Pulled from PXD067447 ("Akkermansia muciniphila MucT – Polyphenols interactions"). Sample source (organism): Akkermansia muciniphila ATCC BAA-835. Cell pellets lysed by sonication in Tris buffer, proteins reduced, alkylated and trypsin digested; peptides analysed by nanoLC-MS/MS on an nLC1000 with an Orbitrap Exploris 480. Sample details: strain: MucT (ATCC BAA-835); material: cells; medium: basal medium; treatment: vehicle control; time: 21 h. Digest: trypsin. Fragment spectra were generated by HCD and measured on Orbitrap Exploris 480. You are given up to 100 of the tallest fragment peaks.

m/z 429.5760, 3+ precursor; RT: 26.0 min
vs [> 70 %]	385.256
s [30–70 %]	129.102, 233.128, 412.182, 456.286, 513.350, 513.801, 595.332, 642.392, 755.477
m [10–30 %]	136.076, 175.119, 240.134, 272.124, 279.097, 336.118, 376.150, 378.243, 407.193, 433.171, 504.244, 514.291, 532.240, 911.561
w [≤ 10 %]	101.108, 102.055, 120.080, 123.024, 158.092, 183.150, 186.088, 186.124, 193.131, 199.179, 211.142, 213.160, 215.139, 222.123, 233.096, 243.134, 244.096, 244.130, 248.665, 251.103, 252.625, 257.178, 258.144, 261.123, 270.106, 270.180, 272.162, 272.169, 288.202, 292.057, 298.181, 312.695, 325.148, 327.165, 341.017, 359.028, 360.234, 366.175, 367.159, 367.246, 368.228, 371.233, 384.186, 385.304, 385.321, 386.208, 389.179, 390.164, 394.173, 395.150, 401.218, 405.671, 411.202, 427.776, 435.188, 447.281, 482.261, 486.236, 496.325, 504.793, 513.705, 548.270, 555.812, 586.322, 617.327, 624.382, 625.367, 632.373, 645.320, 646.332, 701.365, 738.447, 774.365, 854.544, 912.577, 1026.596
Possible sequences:
1) PYDGVLEKPLR - secure, 99%
Monoisotopic mass: 1285.7030 Da; Error: +2.4 ppm; Share of listed intensity explained: 76%; Backbone bonds with an ion: 10 of 10; From protein: beta-galactosidase (Amuc_0824, B2UQC2); Position in protein: 336-346; Organism: Akkermansia muciniphila; Precursor neutral mass: 1285.706 Da
Assignments:
175.119 → y1
288.202 → y2
385.256 → y3
193.131 → y3(2+)
513.350 → y4
257.178 → y4(2+)
642.392 → y5
755.477 → y6
378.243 → y6(2+)
854.544 → y7
427.776 → y7(2+)
911.561 → y8
456.286 → y8(2+)
1026.596 → y9
513.801 → y9(2+)
595.332 → y10(2+)
261.123 → b2
376.150 → b3
433.171 → b4
532.240 → b5
645.320 → b6
774.365 → b7
158.092 → y1-NH3
367.246 → y3-H2O
368.228 → y3-NH3
496.325 → y4-NH3
248.665 → y4-NH3(2+)
624.382 → y5-H2O
625.367 → y5-NH3
312.695 → y5-H2O(2+)
738.447 → y6-NH3
447.281 → y8-H2O(2+)
504.793 → y9-H2O(2+)
586.322 → y10-H2O(2+)
233.128 → a2
504.244 → a5
617.327 → a6
183.150 → int PL-CO
211.142 → int PL
213.160 → int VL
215.139 → int LE-CO
240.134 → int EK-H2O
243.134 → int LE
251.103 → int YD-CO
258.144 → int EK
270.180 → int GVL
272.124 → int DGV
279.097 → int YD
336.118 → int YDG
435.188 → int YDGV
101.108 → imm K
102.055 → imm E
136.076 → imm Y